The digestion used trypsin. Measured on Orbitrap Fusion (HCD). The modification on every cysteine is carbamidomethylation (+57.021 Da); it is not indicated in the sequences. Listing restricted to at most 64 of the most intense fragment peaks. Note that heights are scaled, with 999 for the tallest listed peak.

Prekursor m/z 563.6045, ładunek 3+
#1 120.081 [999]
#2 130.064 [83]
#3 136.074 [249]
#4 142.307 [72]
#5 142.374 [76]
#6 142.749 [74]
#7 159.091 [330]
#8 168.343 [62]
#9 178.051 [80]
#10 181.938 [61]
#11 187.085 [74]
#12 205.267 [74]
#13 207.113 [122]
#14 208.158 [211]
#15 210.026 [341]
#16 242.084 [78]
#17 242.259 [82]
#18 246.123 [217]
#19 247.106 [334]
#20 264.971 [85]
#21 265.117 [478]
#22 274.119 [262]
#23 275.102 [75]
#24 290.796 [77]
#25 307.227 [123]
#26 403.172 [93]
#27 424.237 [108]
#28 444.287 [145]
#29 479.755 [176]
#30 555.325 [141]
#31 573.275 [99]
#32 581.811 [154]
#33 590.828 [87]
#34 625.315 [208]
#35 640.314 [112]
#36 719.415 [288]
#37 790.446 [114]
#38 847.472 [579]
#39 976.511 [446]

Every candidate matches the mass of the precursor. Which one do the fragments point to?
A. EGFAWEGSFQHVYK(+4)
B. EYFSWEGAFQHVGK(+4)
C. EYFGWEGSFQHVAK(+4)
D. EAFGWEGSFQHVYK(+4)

B, EYFSWEGAFQHVGK(+4). Matched b and y ions per candidate: 0 for A, 9 for B, 1 for C and 0 for D.

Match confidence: 99%
Peak annotations: 120.081 (imm. F), 847.472 (y8), 265.117 (a2), 976.511 (y9), 159.091 (imm. W), 719.415 (y6), 274.119 (SW internal), 136.074 (imm. Y), 246.123 (SW-CO internal), 208.158 (y2), 625.315 (y11 2+), 479.755 (y9-H2O 2+), 444.287 (y4), 555.325 (y5-NH3), 307.227 (y3), 790.446 (y7), 424.237 (y8 2+), 275.102 (b2-H2O)